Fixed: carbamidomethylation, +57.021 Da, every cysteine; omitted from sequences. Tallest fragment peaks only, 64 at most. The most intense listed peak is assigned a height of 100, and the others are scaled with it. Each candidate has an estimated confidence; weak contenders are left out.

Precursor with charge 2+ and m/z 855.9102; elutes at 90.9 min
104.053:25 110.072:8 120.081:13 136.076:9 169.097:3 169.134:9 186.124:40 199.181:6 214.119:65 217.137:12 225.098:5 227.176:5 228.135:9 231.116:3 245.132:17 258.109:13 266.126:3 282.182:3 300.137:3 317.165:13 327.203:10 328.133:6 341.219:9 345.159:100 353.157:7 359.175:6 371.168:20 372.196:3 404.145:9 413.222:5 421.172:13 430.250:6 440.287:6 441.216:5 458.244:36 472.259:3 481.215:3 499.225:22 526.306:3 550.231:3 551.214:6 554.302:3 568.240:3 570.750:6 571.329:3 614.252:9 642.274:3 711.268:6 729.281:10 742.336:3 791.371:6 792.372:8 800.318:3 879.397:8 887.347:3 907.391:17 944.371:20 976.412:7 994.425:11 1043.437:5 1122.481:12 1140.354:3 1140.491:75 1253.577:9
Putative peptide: NVMLLPVGSADDGAHSQ (firm)
Modified residues: none | Precursor error: +0.9 ppm | Backbone bonds with an ion: 12 of 16 | Source protein: Cytosolic non-specific dipeptidase (CNDP2, Q96KP4) | Organism: Homo sapiens | Specificity: one end was not made by the enzyme
Interpreted peaks:
imm(M): 104.05
imm(H): 110.07
a2: 186.12
internal-LL-CO: 199.18
b2: 214.12
internal-ML-CO: 217.14
internal-HS: 225.10
internal-LL: 227.18
internal-VM: 231.12
internal-ML: 245.13
internal-GAH: 266.13
a3: 317.17
b3-NH3: 328.13
b3: 345.16
y3-H2O: 353.16
y3: 371.17
a4: 430.25
b4-NH3: 441.22
b4: 458.24
y5-H2O: 481.22
y5: 499.23
b5-NH3: 554.30
y12^2: 570.75
b5: 571.33
y6: 614.25
y7-H2O: 711.27
y7: 729.28
y8: 800.32
y9: 887.35
y10: 944.37
y11: 1043.44
y12-H2O: 1122.48
y12: 1140.49
y13: 1253.58

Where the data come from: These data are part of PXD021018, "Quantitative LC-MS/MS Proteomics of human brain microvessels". Derived from Homo sapiens. Cleavage enzyme: trypsin. Instrument: Q Exactive HF; fragmentation: HCD.